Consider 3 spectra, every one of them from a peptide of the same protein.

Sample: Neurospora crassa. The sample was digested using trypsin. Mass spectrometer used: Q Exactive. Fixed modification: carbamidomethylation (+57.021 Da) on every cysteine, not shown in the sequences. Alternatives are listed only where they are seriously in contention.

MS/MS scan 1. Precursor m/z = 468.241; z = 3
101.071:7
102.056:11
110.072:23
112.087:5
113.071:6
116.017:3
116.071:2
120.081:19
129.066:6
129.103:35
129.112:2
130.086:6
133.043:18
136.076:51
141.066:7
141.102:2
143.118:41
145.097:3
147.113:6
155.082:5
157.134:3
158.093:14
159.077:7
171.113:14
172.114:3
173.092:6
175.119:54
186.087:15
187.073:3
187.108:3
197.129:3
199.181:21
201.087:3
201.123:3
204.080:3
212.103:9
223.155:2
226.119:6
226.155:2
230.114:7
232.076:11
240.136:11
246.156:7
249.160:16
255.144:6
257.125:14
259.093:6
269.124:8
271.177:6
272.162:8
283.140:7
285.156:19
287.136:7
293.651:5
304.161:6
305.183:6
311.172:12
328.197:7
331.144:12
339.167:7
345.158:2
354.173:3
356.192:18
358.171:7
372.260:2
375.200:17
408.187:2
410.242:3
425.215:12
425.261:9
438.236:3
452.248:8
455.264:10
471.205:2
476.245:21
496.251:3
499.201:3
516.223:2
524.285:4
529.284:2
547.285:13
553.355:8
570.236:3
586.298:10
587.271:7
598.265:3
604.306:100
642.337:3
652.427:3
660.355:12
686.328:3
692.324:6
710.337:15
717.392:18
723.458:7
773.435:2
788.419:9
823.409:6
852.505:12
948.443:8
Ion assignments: internal GA-CO = 101.07, immonium E = 102.06, immonium R-NH3 = 112.09, internal GA = 129.07, immonium R = 129.11, immonium C(cam) = 133.04, a2 = 143.12, internal AT-CO = 145.10, internal AT-H2O = 155.08, y1-NH3 = 158.09, b2 = 171.11, b2 M+1 = 172.11, internal AT = 173.09, y1 = 175.12, internal AN = 186.09, internal AE = 201.09, internal CA-CO = 204.08, y4-NH3++ = 230.11, internal CA = 232.08, internal ANA = 257.13, b3 = 285.16, y2-NH3 = 287.14, y6-H2O++ = 293.65, y2 = 304.16, a4 = 328.20, internal AVC = 331.14, b4-NH3 = 339.17, internal CAI = 345.16, b4 = 356.19, y3-NH3 = 358.17, y3 = 375.20, b5-NH3 = 438.24, b5 = 455.26, y4 = 476.25, y5 = 547.29, y6-H2O = 586.30, y6-NH3 = 587.27, b6-NH3 = 598.27, y6 = 604.31, b7 = 686.33, y7 = 717.39, y8 = 788.42, y9 = 948.44
Peptide call: VANAVCAIGATAER
Match confidence: 99%

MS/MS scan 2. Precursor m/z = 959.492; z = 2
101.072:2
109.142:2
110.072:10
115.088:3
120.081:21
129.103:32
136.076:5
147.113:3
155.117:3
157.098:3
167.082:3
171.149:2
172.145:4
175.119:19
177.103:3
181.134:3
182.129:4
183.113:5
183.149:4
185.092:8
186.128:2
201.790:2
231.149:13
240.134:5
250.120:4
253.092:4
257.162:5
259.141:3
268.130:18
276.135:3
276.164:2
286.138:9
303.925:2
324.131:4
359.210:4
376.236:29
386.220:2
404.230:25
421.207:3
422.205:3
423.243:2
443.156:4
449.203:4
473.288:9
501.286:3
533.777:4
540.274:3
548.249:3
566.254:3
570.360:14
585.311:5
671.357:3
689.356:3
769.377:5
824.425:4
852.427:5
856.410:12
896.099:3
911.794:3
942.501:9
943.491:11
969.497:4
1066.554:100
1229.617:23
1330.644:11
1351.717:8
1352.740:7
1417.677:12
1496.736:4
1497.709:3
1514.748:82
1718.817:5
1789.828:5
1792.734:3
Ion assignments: immonium Q = 101.07, immonium F = 120.08, immonium Y = 136.08, internal PS-CO = 157.10, internal PS-H2O = 167.08, a2 = 172.15, y1 = 175.12, b2-H2O = 182.13, b2-NH3 = 183.11, internal PS = 185.09, b3-NH3 = 240.13, b3 = 257.16, y2-NH3 = 259.14, internal PST-H2O = 268.13, internal AGF = 276.14, y2 = 276.16, internal PST = 286.14, b4-H2O = 386.22, b4 = 404.23, y3-NH3 = 422.21, internal PSTY = 449.20, a5 = 473.29, b5 = 501.29, y9++ = 533.78, y4 = 540.27, b7-H2O = 671.36, b7 = 689.36, y6 = 769.38, a8 = 824.43, b8 = 852.43, y7 = 856.41, y8 = 969.50, y9 = 1066.55, y10 = 1229.62, y11 = 1330.64, y12 = 1417.68, y13-H2O = 1496.74, y13-NH3 = 1497.71, y13 = 1514.75, y15 = 1718.82
Peptide call: KAGFPSTYPISTQTYTR
Match confidence: 99%

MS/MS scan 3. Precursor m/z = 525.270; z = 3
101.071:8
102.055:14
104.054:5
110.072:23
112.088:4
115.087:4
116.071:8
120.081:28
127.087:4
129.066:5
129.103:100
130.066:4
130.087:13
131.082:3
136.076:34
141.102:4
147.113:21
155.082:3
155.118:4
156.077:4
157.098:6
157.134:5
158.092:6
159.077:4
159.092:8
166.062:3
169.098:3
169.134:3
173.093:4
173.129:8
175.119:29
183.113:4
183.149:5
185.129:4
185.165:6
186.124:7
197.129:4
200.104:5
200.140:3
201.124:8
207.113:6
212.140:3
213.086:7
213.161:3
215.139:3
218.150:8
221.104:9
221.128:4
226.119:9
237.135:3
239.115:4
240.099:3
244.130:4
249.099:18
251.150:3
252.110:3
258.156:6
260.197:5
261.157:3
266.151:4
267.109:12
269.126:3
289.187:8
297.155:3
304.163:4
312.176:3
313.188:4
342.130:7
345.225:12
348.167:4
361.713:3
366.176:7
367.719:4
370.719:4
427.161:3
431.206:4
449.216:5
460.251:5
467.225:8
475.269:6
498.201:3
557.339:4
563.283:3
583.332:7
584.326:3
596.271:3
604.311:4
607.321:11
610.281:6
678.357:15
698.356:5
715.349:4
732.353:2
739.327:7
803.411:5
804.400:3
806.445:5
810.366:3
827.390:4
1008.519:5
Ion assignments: a1 = 102.06, immonium H = 110.07, immonium R-NH3 = 112.09, immonium F = 120.08, y1-NH3 = 158.09, y1 = 175.12, a2 = 239.12, b2-H2O = 249.10, b2 = 267.11, y5++ = 304.16, y3 = 345.23, b3-H2O = 348.17, b3 = 366.18, b4-H2O = 449.22, y4 = 460.25, b4 = 467.23, y5 = 607.32, y6 = 678.36, y7 = 806.45, y9 = 1008.52
Peptide call: EHVTVSDKAFDVAR
Match confidence: 99%

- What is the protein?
  Adenylosuccinate lyase (ad-4, Q7SBI4).

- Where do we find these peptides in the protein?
  EHVTVSDKAFDVAR (61-74), KAGFPSTYPISTQTYTR (225-241), VANAVCAIGATAER (247-260).

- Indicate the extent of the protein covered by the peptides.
  45 of 482 residues, which is 9%.